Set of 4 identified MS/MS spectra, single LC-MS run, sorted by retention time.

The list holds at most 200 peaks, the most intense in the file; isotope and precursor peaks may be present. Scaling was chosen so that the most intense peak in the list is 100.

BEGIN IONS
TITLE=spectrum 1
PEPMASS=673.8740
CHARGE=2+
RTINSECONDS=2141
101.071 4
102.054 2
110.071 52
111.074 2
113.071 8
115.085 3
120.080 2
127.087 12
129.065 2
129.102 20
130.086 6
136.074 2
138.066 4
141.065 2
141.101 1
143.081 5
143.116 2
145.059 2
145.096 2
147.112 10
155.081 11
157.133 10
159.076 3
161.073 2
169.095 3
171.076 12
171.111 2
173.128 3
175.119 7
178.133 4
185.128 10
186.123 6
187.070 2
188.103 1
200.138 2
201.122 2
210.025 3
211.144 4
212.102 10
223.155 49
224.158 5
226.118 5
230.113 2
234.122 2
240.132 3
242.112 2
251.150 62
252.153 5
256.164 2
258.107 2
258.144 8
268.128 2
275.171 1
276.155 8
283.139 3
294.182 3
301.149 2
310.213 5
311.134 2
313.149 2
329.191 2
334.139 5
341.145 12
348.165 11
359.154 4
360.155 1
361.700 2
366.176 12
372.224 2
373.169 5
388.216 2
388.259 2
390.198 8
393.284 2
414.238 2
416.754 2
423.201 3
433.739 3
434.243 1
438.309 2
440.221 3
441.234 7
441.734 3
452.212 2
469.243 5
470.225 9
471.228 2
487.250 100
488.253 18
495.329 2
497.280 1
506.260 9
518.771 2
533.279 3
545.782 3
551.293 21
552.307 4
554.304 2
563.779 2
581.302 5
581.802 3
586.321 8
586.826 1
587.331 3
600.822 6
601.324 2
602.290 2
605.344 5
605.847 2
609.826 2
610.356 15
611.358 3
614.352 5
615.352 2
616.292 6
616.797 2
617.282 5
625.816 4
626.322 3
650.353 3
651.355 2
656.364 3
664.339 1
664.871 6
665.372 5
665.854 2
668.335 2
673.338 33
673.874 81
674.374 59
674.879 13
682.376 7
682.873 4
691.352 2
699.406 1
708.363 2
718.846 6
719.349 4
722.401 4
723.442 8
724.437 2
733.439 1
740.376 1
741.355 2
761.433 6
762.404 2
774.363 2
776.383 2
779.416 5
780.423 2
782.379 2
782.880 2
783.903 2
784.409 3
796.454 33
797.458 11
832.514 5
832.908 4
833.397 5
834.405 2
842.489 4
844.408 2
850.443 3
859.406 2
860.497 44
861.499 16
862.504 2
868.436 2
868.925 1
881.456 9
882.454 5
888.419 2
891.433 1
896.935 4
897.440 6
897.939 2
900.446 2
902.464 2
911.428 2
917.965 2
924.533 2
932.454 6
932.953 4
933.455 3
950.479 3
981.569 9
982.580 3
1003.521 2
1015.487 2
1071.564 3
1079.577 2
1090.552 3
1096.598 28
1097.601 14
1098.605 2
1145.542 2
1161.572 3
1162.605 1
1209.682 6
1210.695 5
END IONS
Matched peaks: [(147.112, "y1+ +K"), (276.155, "y2+ +E"), (390.198, "y3+ +N"), (487.250, "y4+ +P"), (586.321, "y5+ +V"), (699.406, "y6+ +L"), (796.454, "y7+ +P"), (981.569, "y9+ +GK"), (1096.598, "y10+ +D"), (1209.682, "y11+ +L"), (605.344, "y11++"), (251.150, "b2+ +HL"), (366.176, "b3+ +D"), (423.201, "b4+ +G"), (551.293, "b5+ +K"), (761.433, "b7+ +PL"), (860.497, "b8+ +V"), (600.822, "b11++ +PNE"), (129.102, "y1-H2O+"), (130.086, "y1-NH3+"), (258.144, "y2-H2O+"), (373.169, "y3-NH3+"), (469.243, "y4-H2O+"), (470.225, "y4-NH3+"), (682.376, "y6-NH3+"), (1079.577, "y10-NH3+"), (348.165, "b3-H2O+"), (533.279, "b5-H2O+"), (842.489, "b8-H2O+"), (223.155, "a2+"), (733.439, "a7+"), (664.871, "parent-H2O++"), (673.874, "parent++"), (186.123, "internal GK"), (211.144, "internal PL"), (212.102, "internal PN"), (301.149, "internal DGK"), (310.213, "internal PLV"), (341.145, "internal PNE"), (438.309, "internal KPLV"), (650.353, "internal PLVPNE"), (102.054, "E immonium"), (110.071, "H immonium"), (111.074, "H immonium 13C"), (224.158, "a2+ 13C"), (252.153, "b2+ 13C"), (471.228, "y4-NH3+ 13C"), (488.253, "y4+ 13C"), (601.324, "b11++ 13C"), (605.847, "y11++ 13C"), (651.355, "internal PLVPNE 13C"), (665.372, "parent-H2O++ 13C"), (674.374, "parent++ 13C"), (674.879, "parent++ 13C2"), (797.458, "y7+ 13C"), (861.499, "b8+ 13C"), (862.504, "b8+ 13C2"), (982.580, "y9+ 13C"), (1097.601, "y10+ 13C"), (1098.605, "y10+ 13C2"), (1210.695, "y11+ 13C")]
Putative IDs: {"HLDGKPLVPNEK": "confident, 99%"}
Order taken from the database: none

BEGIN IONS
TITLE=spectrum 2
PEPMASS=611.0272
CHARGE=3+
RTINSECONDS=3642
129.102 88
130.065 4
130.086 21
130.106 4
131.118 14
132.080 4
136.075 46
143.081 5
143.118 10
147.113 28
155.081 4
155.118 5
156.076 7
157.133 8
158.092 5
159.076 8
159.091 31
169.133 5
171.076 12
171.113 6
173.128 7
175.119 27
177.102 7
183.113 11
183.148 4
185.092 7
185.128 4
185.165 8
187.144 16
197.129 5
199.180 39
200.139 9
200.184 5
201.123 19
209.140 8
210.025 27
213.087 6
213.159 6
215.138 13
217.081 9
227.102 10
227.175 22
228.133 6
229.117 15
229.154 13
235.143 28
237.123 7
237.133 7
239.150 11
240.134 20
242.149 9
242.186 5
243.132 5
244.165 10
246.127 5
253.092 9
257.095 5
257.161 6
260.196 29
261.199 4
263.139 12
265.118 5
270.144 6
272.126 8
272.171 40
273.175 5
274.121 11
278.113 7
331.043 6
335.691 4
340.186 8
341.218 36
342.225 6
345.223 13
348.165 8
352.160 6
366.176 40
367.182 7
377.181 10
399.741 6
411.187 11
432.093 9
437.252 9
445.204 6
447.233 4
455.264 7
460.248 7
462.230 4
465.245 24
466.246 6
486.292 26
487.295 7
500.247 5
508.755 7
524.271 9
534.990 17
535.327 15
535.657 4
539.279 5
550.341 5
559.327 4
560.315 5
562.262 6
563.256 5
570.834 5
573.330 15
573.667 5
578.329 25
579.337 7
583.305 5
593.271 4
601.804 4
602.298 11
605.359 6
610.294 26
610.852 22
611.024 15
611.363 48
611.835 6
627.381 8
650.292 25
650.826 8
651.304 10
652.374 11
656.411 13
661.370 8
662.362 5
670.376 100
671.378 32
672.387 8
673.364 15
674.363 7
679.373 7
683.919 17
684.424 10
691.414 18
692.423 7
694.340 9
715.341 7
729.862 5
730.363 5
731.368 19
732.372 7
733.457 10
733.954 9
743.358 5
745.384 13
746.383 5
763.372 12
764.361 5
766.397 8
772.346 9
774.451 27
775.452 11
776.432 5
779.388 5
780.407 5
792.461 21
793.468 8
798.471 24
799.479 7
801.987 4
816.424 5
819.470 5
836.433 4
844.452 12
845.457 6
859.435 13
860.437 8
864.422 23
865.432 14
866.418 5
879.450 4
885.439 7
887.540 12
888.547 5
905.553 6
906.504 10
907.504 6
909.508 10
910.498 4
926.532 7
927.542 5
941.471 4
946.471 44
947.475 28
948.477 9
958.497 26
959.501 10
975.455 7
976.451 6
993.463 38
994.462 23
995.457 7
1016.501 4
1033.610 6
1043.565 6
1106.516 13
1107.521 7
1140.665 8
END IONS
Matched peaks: [(147.113, "y1+ +K"), (260.196, "y2+ +L"), (486.292, "y4+ +PE"), (670.376, "y6+ +PS"), (335.691, "y6++"), (798.471, "y7+ +K"), (399.741, "y7++"), (926.532, "y8+ +Q"), (1140.665, "y10+ +TL"), (570.834, "y10++"), (627.381, "y11++ +L"), (683.919, "y12++ +L"), (733.457, "y13++ +V"), (801.987, "y14++ +H"), (534.990, "y14+++"), (573.330, "y15+++ +D"), (229.117, "b2+ +LD"), (366.176, "b3+ +H"), (465.245, "b4+ +V"), (578.329, "b5+ +L"), (691.414, "b6+ +L"), (792.461, "b7+ +T"), (905.553, "b8+ +L"), (1033.610, "b9+ +Q"), (129.102, "y1-H2O+"), (130.086, "y1-NH3+"), (242.186, "y2-H2O+"), (909.508, "y8-NH3+"), (348.165, "b3-H2O+"), (447.233, "b4-H2O+"), (560.315, "b5-H2O+"), (774.451, "b7-H2O+"), (887.540, "b8-H2O+"), (201.123, "a2+"), (437.252, "a4+"), (611.024, "parent+++"), (340.186, "internal PEL"), (352.160, "internal DHV"), (411.187, "internal PSPE"), (524.271, "internal PSPEL"), (130.106, "y1-H2O+ 13C"), (261.199, "y2+ 13C"), (367.182, "b3+ 13C"), (466.246, "b4+ 13C"), (487.295, "y4+ 13C"), (535.327, "y14+++ 13C"), (535.657, "y14+++ 13C2"), (573.667, "y15+++ 13C"), (579.337, "b5+ 13C"), (671.378, "y6+ 13C"), (672.387, "y6+ 13C2"), (684.424, "y12++ 13C"), (692.423, "b6+ 13C"), (733.954, "y13++ 13C"), (775.452, "b7-H2O+ 13C"), (793.468, "b7+ 13C"), (799.479, "y7+ 13C"), (888.547, "b8-H2O+ 13C"), (927.542, "y8+ 13C")]
Putative IDs: {"LDHVLLTLQKPSPELK": "confident, 99%"}
Order taken from the database: P11-S12, P13-E14

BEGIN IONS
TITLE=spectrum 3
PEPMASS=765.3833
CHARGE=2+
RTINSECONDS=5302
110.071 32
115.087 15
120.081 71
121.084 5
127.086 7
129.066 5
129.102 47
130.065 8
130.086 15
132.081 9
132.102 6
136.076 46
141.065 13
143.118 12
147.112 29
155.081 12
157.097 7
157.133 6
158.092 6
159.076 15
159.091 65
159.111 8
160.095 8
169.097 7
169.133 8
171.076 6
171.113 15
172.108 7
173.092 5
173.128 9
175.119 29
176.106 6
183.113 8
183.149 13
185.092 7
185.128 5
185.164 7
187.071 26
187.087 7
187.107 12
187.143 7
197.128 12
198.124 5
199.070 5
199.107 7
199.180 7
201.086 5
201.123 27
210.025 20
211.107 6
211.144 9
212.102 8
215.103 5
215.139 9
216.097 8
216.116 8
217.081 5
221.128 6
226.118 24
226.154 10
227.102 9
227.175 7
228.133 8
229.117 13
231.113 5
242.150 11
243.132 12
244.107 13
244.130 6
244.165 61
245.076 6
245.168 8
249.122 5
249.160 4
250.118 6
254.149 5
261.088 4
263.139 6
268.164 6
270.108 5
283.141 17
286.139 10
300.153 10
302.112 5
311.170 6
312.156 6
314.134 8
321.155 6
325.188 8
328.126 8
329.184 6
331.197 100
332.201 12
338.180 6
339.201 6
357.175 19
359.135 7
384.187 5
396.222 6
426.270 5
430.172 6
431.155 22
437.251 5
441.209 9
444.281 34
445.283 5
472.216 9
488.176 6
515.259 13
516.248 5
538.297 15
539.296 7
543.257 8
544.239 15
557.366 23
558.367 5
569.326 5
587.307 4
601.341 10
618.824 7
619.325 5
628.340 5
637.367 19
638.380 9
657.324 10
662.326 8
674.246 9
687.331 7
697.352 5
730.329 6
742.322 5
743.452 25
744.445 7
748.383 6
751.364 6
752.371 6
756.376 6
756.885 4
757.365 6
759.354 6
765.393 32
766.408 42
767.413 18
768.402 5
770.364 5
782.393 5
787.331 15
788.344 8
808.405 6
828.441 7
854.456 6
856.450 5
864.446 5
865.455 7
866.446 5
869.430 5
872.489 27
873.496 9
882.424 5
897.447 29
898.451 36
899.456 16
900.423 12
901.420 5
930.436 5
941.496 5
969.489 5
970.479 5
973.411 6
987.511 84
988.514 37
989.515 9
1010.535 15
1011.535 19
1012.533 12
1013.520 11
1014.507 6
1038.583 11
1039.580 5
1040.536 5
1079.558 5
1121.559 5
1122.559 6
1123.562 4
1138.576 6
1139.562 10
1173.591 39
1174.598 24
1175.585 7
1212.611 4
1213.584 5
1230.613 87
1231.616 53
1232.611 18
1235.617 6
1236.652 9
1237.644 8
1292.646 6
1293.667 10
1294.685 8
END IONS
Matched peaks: [(147.112, "y1+ +K"), (244.165, "y2+ +P"), (331.197, "y3+ +S"), (444.281, "y4+ +I"), (557.366, "y5+ +I"), (872.489, "y7+ +EW"), (987.511, "y8+ +N[+0.9840]"), (1173.591, "y9+ +W"), (1230.613, "y10+ +G"), (187.071, "b2+ +AD"), (300.153, "b3+ +I"), (357.175, "b4+ +G"), (543.257, "b5+ +W"), (787.331, "b7+ +N[+0.9840]E"), (973.411, "b8+ +W"), (129.102, "y1-H2O+"), (130.086, "y1-NH3+"), (226.154, "y2-H2O+"), (426.270, "y4-H2O+"), (970.479, "y8-NH3+"), (1212.611, "y10-H2O+"), (1213.584, "y10-NH3+"), (159.076, "a2+"), (329.184, "a4+"), (515.259, "a5+"), (756.376, "parent-H2O++"), (286.139, "internal DIG"), (359.135, "internal GWN[+0.9840]"), (431.155, "internal WN[+0.9840]E"), (472.216, "internal DIGW"), (488.176, "internal GWN[+0.9840]E"), (544.239, "internal N[+0.9840]EWI"), (159.091, "W immonium"), (160.095, "W immonium 13C"), (245.168, "y2+ 13C"), (332.201, "y3+ 13C"), (445.283, "y4+ 13C"), (558.367, "y5+ 13C"), (756.885, "parent-H2O++ 13C"), (873.496, "y7+ 13C"), (988.514, "y8+ 13C"), (989.515, "y8+ 13C2"), (1174.598, "y9+ 13C"), (1231.616, "y10+ 13C"), (1232.611, "y10+ 13C2")]
Putative IDs: {"ADIGWN[+0.9840]EWIISPK": "confident, 99%"}
Order taken from the database: A1-D2

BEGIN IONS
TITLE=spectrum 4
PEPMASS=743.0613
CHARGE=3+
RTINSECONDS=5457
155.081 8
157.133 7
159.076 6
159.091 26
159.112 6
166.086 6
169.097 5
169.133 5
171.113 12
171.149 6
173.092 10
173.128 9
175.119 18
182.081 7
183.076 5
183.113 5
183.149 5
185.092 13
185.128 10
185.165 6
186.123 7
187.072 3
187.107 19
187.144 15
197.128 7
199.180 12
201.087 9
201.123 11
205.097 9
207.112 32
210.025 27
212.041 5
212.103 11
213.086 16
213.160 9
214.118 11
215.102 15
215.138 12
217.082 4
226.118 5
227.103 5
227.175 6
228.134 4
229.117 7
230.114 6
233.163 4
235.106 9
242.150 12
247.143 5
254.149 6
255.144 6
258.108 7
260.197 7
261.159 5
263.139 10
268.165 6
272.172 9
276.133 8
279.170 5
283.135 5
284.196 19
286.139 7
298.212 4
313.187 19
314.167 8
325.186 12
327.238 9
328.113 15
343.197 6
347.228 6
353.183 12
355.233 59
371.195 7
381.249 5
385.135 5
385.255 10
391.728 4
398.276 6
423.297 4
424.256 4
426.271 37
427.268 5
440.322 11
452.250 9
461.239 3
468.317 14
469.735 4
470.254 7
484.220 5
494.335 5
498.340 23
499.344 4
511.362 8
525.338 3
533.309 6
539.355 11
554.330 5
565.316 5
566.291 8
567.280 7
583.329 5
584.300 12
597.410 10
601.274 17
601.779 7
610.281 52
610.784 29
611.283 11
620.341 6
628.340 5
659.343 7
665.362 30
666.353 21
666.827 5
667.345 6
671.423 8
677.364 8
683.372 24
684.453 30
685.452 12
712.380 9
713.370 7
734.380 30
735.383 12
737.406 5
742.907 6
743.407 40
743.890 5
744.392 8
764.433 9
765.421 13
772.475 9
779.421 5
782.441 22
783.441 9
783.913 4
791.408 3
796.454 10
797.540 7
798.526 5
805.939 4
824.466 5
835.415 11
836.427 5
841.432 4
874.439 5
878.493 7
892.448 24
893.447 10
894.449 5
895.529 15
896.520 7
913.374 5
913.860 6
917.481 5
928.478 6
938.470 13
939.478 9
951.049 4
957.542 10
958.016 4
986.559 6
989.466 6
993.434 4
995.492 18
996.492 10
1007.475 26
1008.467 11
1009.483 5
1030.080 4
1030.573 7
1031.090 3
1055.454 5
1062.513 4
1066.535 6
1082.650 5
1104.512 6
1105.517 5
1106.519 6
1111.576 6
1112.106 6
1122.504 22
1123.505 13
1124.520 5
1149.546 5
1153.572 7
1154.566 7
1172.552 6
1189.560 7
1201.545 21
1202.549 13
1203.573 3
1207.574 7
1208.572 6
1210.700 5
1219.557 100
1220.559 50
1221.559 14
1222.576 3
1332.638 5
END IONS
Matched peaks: [(260.197, "y2+ +LK"), (347.228, "y3+ +S"), (533.309, "y4+ +W"), (620.341, "y5+ +S"), (677.364, "y6+ +G"), (734.380, "y7+ +G"), (892.448, "y9+ +GT"), (1007.475, "y10+ +N[+0.9840]"), (1122.504, "y11+ +D"), (1219.557, "y12+ +P"), (610.281, "y12++"), (1332.638, "y13+ +I"), (666.827, "y13++"), (201.087, "b2+ +EA"), (258.108, "b3+ +G"), (371.195, "b4+ +L"), (470.254, "b5+ +V"), (584.300, "b6+ +N"), (683.372, "b7+ +V"), (782.441, "b8+ +V"), (895.529, "b9+ +L"), (659.343, "y6-H2O+"), (874.439, "y9-H2O+"), (989.466, "y10-H2O+"), (1201.545, "y12-H2O+"), (601.274, "y12-H2O++"), (183.076, "b2-H2O+"), (353.183, "b4-H2O+"), (452.250, "b5-H2O+"), (566.291, "b6-H2O+"), (567.280, "b6-NH3+"), (665.362, "b7-H2O+"), (764.433, "b8-H2O+"), (765.421, "b8-NH3+"), (878.493, "b9-NH3+"), (173.092, "a2+"), (230.114, "a3+"), (343.197, "a4+"), (159.076, "internal GT"), (171.113, "internal GL"), (173.128, "internal SL-CO"), (183.113, "internal SL-H2O"), (185.092, "internal PD-CO"), (185.165, "internal LV-CO"), (186.123, "internal VN-CO"), (199.180, "internal LI-CO"), (201.123, "internal SL"), (213.086, "internal PD"), (213.160, "internal LV"), (214.118, "internal VN"), (227.175, "internal LI"), (242.150, "internal AGL"), (313.187, "internal VNV"), (328.113, "internal PDN[+0.9840]"), (385.135, "internal PDN[+0.9840]G"), (423.297, "internal VLIP"), (426.271, "internal LVNV"), (159.091, "W immonium"), (601.779, "y12-H2O++ 13C"), (610.784, "y12++ 13C"), (611.283, "y12++ 13C2"), (735.383, "y7+ 13C"), (783.441, "b8+ 13C"), (893.447, "y9+ 13C"), (894.449, "y9+ 13C2"), (1123.505, "y11+ 13C"), (1202.549, "y12-H2O+ 13C"), (1220.559, "y12+ 13C"), (1221.559, "y12+ 13C2")]
Putative IDs: {"EAGLVNVVLIPDN[+0.9840]GTGGSWSLK": "confident, 99%"}
Order taken from the database: E1-A2, G14-T15, L21-K22

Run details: The sample material stems from Homo sapiens. Recorded for this sample: material: lung tissue; clinical group: adjacent non-malignant lung tissue; method: nanoLC-MS/MS, Q Exactive Plus, data-dependent, label-free. Frag. method: HCD.